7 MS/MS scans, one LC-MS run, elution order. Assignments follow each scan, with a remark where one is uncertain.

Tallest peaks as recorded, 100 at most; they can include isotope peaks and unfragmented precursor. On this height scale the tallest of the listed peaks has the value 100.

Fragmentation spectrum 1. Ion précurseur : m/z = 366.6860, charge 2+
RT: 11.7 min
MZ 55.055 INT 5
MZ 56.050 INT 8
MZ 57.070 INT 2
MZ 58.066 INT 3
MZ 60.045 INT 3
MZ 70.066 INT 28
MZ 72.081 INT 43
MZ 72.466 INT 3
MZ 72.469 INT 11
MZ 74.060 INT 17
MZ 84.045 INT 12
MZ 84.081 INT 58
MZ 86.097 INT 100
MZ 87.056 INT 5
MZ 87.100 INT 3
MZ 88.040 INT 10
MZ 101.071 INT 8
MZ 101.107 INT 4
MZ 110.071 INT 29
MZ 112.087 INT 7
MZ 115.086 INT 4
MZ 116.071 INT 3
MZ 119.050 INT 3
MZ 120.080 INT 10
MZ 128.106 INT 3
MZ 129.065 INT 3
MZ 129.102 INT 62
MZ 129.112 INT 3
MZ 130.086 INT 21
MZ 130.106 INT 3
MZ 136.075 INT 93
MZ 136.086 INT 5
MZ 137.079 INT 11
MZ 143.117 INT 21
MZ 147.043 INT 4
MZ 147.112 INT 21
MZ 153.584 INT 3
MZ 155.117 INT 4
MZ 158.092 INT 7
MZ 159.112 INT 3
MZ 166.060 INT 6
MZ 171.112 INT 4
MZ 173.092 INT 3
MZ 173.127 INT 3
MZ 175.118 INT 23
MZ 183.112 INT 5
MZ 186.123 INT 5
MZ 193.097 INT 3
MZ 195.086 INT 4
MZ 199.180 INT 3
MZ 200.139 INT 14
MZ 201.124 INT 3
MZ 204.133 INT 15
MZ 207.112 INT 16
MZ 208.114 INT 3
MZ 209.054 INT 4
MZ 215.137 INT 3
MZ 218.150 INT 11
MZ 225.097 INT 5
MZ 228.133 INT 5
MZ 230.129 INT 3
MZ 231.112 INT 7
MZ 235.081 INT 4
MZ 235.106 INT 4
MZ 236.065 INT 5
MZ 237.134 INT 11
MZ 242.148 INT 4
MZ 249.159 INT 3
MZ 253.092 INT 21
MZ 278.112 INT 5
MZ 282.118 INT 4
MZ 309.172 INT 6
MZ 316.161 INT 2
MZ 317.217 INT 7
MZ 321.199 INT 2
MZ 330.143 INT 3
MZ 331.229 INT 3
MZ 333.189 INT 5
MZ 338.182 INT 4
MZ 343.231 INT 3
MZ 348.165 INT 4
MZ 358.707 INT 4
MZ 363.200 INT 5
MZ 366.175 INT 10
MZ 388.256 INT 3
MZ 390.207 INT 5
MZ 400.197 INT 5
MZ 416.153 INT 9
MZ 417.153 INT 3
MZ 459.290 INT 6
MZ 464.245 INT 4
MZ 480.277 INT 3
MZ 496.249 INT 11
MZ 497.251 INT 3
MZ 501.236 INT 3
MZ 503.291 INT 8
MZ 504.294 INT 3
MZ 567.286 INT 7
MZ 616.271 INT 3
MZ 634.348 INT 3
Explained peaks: no ion series assigned
Peptide: no peptide assigned

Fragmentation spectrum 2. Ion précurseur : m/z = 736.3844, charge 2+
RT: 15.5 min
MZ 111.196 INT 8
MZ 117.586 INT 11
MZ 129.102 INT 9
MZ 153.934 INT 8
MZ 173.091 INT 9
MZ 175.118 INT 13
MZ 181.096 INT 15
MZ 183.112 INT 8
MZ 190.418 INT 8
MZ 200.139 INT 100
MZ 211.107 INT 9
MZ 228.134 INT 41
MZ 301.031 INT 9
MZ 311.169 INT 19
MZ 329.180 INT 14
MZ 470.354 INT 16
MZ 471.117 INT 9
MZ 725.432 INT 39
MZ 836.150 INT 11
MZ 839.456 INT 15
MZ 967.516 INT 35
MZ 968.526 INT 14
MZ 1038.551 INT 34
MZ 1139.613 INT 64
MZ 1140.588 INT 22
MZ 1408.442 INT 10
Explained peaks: no ion series assigned
Peptide: not identified

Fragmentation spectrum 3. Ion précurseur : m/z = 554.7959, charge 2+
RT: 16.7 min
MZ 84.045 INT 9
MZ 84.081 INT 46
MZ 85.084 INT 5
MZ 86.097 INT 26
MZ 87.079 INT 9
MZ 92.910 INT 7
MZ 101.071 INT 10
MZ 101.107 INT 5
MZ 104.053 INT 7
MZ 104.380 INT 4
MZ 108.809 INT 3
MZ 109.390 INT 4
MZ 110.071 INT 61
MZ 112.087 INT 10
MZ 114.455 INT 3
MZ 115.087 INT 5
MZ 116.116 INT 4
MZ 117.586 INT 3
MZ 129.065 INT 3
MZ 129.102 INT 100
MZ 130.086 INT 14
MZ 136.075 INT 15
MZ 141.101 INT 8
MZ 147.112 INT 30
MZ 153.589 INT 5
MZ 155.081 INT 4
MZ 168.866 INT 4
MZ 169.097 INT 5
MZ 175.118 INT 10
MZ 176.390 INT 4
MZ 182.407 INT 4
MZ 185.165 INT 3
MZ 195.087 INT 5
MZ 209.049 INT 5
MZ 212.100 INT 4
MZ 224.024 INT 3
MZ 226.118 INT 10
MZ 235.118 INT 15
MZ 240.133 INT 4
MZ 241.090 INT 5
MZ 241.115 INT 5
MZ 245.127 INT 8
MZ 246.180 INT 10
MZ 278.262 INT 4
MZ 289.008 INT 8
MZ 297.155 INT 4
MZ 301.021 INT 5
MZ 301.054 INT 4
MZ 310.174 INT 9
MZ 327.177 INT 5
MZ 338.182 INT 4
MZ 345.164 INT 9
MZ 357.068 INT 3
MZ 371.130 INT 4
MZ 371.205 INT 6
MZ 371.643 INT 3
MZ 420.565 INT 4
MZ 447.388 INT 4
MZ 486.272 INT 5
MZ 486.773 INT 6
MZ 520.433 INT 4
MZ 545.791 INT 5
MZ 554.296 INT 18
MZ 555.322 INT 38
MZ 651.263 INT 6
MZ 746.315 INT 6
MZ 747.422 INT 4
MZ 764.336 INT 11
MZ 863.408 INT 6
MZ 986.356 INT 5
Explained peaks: 129.102 y1-H2O, 110.071 Imm-H, 84.081 Imm-K-NH3, 147.112 y1, 86.097 Imm-L/I, 235.118 b2, 130.086 y1-NH3, 246.180 y2, 101.071 Imm-Q, 345.164 b3-H2O, 84.045 Imm-Q-NH3, 486.773 y9++ isotope, 651.263 b6, 863.408 b8, 486.272 y9++, 101.107 Imm-K, 545.791 prec-H2O++, 85.084 Imm-K-NH3 isotope, 297.155 int(PQA)
Peptide: HPQAC[+57.0215]GLVVK [80%] or anything else [20%]

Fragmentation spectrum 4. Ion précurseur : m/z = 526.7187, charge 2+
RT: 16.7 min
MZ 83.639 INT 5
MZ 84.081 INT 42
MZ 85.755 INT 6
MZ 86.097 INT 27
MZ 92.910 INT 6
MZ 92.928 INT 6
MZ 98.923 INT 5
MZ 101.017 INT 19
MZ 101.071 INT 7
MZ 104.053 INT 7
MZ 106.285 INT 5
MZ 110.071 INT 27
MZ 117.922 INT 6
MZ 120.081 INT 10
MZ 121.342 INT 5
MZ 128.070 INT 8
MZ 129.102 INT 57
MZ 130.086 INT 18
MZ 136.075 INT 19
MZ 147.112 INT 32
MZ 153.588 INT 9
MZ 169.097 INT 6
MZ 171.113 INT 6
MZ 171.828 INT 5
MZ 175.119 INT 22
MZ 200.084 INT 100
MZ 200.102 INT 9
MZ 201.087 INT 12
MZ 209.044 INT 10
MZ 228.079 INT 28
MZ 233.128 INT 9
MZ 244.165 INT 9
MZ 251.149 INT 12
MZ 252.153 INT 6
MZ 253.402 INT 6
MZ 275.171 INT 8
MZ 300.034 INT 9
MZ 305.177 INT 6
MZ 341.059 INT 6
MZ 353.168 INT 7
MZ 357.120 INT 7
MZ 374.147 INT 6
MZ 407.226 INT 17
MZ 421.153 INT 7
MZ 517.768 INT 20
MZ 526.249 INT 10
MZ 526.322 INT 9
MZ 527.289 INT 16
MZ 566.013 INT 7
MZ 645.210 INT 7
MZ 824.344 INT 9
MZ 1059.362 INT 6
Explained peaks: no ion series assigned
Peptide: unknown

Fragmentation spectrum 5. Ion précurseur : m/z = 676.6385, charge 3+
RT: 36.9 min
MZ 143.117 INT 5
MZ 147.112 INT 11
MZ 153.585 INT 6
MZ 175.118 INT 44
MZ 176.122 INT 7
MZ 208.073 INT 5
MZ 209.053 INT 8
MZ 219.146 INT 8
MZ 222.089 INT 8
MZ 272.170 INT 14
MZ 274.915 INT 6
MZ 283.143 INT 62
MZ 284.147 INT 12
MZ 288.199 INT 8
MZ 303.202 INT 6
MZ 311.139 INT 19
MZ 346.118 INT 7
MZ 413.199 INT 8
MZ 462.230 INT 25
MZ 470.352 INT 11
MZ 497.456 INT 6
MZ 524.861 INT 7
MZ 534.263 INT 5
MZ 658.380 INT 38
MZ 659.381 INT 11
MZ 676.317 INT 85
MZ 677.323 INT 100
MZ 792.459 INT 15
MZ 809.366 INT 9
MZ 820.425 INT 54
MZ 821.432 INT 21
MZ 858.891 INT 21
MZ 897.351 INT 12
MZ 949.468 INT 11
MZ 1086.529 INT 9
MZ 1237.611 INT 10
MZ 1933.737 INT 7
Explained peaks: no ion series assigned
Peptide: unidentified

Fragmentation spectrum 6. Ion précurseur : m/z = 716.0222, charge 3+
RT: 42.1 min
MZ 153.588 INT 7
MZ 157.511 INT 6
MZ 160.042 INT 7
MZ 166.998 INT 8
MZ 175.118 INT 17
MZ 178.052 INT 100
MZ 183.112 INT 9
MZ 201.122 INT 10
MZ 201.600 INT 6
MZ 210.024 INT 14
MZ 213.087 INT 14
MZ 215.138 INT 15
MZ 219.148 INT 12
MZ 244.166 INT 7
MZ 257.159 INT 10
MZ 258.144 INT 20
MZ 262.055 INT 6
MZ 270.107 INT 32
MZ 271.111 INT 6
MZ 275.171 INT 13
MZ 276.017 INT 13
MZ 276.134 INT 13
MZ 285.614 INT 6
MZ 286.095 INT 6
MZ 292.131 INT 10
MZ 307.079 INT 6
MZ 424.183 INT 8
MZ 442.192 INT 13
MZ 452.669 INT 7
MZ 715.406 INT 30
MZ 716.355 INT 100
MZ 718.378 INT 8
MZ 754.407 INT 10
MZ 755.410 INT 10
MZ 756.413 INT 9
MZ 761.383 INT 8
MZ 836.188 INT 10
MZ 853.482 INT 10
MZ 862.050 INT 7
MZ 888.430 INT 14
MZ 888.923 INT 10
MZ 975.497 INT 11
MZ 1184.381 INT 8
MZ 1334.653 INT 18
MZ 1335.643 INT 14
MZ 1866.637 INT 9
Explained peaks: no ion series assigned
Peptide: unidentified

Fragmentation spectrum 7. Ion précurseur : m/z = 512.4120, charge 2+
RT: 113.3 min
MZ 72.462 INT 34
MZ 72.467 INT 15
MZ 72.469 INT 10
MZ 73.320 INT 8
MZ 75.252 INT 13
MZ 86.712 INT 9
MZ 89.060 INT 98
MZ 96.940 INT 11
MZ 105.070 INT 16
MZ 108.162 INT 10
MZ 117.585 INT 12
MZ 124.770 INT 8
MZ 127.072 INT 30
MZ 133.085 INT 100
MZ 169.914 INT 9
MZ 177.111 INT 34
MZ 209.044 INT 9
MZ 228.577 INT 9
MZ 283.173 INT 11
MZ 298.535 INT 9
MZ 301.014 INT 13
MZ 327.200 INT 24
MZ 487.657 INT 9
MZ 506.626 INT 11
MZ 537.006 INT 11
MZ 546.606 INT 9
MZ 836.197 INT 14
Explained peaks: no ion series assigned
Peptide: unidentified

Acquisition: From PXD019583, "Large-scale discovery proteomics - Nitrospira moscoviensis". The sample is from Nitrospira moscoviensis. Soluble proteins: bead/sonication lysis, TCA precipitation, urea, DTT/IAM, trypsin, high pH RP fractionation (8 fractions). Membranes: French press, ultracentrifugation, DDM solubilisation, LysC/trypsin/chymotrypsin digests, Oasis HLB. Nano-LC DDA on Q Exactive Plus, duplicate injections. The protease used was trypsin.